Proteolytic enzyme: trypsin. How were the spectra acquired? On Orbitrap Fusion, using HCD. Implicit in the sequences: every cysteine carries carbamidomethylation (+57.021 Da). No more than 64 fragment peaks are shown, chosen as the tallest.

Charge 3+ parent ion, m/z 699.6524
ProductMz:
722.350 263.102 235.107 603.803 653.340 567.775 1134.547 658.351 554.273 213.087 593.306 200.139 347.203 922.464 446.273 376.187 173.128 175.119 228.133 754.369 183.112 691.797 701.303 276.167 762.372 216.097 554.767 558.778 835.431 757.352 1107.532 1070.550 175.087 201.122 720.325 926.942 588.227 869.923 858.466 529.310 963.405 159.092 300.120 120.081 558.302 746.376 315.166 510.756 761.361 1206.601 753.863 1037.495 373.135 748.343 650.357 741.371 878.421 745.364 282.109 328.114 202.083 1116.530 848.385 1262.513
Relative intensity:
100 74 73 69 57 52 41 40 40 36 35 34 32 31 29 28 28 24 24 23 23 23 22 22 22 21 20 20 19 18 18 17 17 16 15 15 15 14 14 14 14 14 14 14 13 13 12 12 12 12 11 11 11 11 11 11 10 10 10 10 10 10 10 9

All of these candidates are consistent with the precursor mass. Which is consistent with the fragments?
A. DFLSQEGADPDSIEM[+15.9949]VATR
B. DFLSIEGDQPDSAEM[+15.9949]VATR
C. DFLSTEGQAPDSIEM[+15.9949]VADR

DFLSQEGADPDSIEM[+15.9949]VATR, option A. The b and y ions that match come to 17 for A, 9 for B and 3 for C.

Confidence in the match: confident
Marked peaks:
immonium F: 120.081
int. LS-CO: 173.128
y(1): 175.119
int. LS-H2O: 183.112
int. LS: 201.122
int. DP: 213.087
int. SQ: 216.097
a(2): 235.107
b(2): 263.102
y(2): 276.167
int. PDS-H2O: 282.109
int. PDS: 300.120
int. DPD: 328.114
y(3): 347.203
int. EGAD: 373.135
b(3): 376.187
y(4): 446.273
y(5)-CH4SO: 529.310
y(10)-H2O^2+: 558.778
y(10)^2+: 567.775
y(5): 593.306
y(6)-CH4SO: 658.351
b(6): 720.325
y(6): 722.350
y(7): 835.431
b(8): 848.385
y(8)-CH4SO: 858.466
y(8): 922.464
b(9): 963.405
y(9): 1037.495
y(10)-CH4SO: 1070.550
y(10)-H2O: 1116.530
y(10): 1134.547
b(12): 1262.513